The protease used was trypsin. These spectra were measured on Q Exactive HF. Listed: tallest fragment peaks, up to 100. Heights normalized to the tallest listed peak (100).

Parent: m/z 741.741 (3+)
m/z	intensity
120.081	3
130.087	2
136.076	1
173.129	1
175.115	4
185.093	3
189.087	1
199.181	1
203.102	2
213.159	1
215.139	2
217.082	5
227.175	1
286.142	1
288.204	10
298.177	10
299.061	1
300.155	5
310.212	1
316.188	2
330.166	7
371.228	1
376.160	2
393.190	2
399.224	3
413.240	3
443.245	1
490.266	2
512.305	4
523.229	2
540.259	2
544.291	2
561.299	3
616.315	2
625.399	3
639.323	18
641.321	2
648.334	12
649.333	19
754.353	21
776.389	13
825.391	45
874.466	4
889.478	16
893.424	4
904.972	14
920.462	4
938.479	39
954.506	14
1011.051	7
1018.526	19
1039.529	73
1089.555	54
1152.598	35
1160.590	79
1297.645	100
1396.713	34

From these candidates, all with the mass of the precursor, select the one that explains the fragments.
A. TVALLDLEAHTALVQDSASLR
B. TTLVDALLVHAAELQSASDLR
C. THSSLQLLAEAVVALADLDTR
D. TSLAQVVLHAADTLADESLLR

Answer: B (TTLVDALLVHAAELQSASDLR). Matched b and y ion counts: 4 for A, 17 for B, 1 for C and 2 for D.

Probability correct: 99%
Identified fragments: {"185.09": "b2-H2O", "199.18": "internal LL-CO", "203.10": "b2", "213.16": "internal LV", "215.14": "internal TL", "227.18": "internal LL", "286.14": "internal VDA", "288.20": "y2", "298.18": "b3-H2O", "300.16": "internal DAL", "316.19": "b3", "399.22": "internal LVDA", "413.24": "internal DALL", "490.27": "y4", "561.30": "y5", "648.33": "y6", "649.33": "y12++", "776.39": "y7", "889.48": "y8", "904.97": "y17++", "954.51": "y18++", "1011.05": "y19++", "1018.53": "y9", "1089.56": "y10", "1160.59": "y11", "1297.65": "y12", "1396.71": "y13"}